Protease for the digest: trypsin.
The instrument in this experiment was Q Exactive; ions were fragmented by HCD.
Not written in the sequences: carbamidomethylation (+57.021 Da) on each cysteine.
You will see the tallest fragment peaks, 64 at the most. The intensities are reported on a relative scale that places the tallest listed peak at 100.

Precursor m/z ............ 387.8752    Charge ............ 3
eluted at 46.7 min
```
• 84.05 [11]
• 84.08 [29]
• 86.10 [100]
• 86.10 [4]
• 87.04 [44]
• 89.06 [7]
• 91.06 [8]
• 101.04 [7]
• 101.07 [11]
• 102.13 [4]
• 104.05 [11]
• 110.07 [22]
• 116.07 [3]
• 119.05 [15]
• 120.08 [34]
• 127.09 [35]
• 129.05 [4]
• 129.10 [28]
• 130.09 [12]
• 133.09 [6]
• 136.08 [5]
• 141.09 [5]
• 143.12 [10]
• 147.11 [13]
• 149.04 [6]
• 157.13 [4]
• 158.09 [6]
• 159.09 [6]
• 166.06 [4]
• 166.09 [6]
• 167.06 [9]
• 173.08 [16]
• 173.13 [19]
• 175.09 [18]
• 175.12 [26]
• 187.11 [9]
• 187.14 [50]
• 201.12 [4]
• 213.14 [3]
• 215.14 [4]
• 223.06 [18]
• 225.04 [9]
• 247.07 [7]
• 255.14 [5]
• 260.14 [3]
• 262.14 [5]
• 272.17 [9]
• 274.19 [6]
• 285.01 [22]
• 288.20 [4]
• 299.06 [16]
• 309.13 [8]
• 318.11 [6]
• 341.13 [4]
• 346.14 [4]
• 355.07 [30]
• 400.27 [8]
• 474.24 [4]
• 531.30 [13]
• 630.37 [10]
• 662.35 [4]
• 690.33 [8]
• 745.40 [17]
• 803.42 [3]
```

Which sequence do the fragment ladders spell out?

Precursor m/z 387.8752, charge 3+, neutral mass 1160.604 Da.

Reading the y ions from the C-terminus, with water plus a proton (19.018) as the start:
y1 175.12: +156.10 = R
y2 272.17: +97.05 = P
y3 400.27: +128.10 = K
y4 531.30: +131.03 = M
y5 630.37: +99.07 = V
y6 745.40: +115.03 = D
Whole peptide (MH+) minus the last y ion: 416.21 = a gap (residues unknown)

What the steps support is <416.21>DVMKPR; they leave the rest open.

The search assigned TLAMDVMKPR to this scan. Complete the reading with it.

416.21 Da is TLAM, whose residues add up to 416.209.
Calculated mass 1160.605 Da; observed 1160.604 Da.

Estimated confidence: high
Assigned peaks: {"84.08": "imm(K-17)", "86.10": "imm(L/I)", "104.05": "imm(M)", "158.09": "y1-17", "175.12": "y1", "187.14": "a2", "215.14": "b2", "255.14": "y2-17", "272.17": "y2", "318.11": "int. AMD", "346.14": "int. MDV", "400.27": "y3", "474.24": "y8(2+)", "531.30": "y4", "630.37": "y5", "745.40": "y6"}